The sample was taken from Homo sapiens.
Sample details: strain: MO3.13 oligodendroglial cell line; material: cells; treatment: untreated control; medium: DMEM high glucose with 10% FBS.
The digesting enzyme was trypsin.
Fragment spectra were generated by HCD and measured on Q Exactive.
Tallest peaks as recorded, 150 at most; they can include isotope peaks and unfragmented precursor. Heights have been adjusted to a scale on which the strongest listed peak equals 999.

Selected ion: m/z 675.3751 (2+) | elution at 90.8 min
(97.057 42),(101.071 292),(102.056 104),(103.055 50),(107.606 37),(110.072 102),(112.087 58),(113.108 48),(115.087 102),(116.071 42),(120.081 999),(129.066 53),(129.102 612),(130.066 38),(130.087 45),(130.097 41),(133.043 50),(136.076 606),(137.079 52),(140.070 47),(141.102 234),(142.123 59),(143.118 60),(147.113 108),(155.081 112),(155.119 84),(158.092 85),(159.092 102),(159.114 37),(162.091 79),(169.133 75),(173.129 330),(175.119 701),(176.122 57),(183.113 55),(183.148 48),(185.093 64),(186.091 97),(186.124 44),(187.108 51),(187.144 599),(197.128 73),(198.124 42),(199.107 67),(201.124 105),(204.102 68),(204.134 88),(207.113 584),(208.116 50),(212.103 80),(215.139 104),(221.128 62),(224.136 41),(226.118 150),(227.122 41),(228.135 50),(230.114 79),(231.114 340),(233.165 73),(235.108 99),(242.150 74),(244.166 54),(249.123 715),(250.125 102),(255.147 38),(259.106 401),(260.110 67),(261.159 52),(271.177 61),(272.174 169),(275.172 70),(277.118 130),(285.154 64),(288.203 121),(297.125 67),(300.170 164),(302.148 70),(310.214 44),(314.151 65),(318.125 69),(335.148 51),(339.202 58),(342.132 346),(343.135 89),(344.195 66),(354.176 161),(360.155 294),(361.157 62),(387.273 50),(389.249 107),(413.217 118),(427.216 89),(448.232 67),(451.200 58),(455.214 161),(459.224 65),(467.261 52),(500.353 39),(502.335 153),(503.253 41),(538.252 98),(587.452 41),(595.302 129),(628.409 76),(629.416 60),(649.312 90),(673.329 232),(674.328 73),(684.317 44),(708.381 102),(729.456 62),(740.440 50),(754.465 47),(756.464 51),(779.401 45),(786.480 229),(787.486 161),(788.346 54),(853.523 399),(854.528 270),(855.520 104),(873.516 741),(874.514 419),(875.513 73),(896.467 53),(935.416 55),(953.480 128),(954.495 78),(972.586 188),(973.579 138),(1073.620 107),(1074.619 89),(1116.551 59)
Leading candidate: EFTVSGNILTIR
Probability correct: 99%
Competing matches: none found
Modifications: none | Chemical formula: C60H100N16O19 | Calculated mass: 1348.7351 Da | Mass error: +0.4 ppm | Intensity explained: 36% | Cleavages seen: 9 of 11 | Protein: Cancer/testis antigen 1 (CTAG1A, P78358) | Species: Homo sapiens | Order taken from the database: E1-F2, N7-I8
Labelled peaks: 175.12 y_1, 288.20 y_2, 389.25 y_3, 502.34 y_4, 729.46 y_6, 786.48 y_7, 873.52 y_8, 972.59 y_9, 1073.62 y_10, 277.12 b_2, 158.09 y_1-NH3, 271.18 y_2-NH3, 259.11 b_2-H2O, 360.16 b_3-H2O, 459.22 b_4-H2O, 102.06 a_1, 249.12 a_2, 285.15 internal GNI, 112.09 imm R-NH3, 120.08 imm F, 176.12 y_1 M+1, 250.13 a_2 M+1, 260.11 b_2-H2O M+1, 361.16 b_3-H2O M+1, 787.49 y_7 M+1, 874.51 y_8 M+1, 875.51 y_8 M+2, 1074.62 y_10 M+1
Likely interfering peptide: SFYGSTLFLC[Carbamidomethyl]R [z=2] - 235.11 b_2, 335.15 y_2, 448.23 y_3, 595.30 y_4, 708.38 y_5, 896.47 y_7, 953.48 y_8, 1116.55 y_9